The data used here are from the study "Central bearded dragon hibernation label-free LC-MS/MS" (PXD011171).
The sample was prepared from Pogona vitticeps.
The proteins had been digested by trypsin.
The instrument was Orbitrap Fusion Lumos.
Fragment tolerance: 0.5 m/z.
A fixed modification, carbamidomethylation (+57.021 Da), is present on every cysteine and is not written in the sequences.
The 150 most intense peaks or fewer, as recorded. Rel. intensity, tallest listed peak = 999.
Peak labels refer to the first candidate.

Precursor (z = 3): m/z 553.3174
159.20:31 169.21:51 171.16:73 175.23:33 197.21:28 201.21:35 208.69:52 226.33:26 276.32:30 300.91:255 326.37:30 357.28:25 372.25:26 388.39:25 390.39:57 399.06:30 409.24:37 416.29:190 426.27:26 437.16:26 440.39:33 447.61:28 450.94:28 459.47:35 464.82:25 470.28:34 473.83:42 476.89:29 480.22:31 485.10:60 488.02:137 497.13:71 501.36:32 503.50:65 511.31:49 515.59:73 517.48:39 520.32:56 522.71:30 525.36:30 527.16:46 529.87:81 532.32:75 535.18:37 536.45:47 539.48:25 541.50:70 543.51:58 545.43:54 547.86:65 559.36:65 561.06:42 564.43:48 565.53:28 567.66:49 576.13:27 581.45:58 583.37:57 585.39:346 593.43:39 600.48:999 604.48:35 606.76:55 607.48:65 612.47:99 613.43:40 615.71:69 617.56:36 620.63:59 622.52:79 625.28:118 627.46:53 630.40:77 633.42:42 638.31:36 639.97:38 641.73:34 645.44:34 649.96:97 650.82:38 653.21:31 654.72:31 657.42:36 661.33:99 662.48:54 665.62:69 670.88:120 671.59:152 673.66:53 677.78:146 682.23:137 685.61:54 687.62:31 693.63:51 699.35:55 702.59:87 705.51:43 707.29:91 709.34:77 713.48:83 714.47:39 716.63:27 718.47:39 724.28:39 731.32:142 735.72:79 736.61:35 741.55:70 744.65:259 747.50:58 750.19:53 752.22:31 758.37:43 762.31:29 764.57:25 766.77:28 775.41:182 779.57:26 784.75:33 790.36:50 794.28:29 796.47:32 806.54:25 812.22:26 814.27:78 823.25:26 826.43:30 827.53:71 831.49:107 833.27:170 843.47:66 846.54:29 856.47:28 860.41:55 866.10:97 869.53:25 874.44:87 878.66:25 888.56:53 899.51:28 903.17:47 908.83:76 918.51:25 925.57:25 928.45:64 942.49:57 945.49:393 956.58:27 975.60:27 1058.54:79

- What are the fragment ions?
  175.23,y1 +R
390.39,y3 +SK
600.48,y5 +PI
300.91,y5++
713.48,y6 +I
827.53,y7 +N
956.58,y8 +E
670.88,y12++
744.65,y13++ +F
171.16,b2 +AV
831.49,b8
416.29,b8++
945.49,b9 +N
529.87,b10++ or y14+++
714.47,y6 iso1

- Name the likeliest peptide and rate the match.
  {"AVFKAGQENIPISKR": "99%"}

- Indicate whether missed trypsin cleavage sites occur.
  missed=2; after K4 and K14.

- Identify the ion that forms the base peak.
  Peak at m/z 600.48, assigned y5: the last 5 residues (PISKR), charge 1+.

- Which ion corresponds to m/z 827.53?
  Assignment for m/z 827.53: y7, i.e. the last 7 residues (NIPISKR), charge 1+.